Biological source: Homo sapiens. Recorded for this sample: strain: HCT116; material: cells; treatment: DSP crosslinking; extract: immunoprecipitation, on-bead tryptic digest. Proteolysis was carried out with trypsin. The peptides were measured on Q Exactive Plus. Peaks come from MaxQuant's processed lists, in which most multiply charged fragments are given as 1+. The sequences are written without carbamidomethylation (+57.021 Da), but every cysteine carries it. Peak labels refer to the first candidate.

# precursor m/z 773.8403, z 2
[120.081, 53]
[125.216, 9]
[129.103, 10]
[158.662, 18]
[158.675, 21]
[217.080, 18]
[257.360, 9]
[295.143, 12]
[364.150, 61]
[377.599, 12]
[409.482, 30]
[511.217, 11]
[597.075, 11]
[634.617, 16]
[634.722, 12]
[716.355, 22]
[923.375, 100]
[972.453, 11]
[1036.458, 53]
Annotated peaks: 923.38 (y9) | 1036.46 (y10) | 217.08 (b2) | 364.15 (b3) | 511.22 (b4) | 129.10 (y1-H2O) | 295.14 (FF internal) | 120.08 (imm. F)
Proposed sequence: TDFFIGGEEGM(+15.99)AEK
Confidence: 0.90
PTMs: oxidation on M11; Chemical formula: C67H99N15O25S; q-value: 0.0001; Source protein: Nuclear migration protein nudC (NUDC, Q9Y266); Location: 40-53; Residues the ladder does not order: T1-D2, G6-K14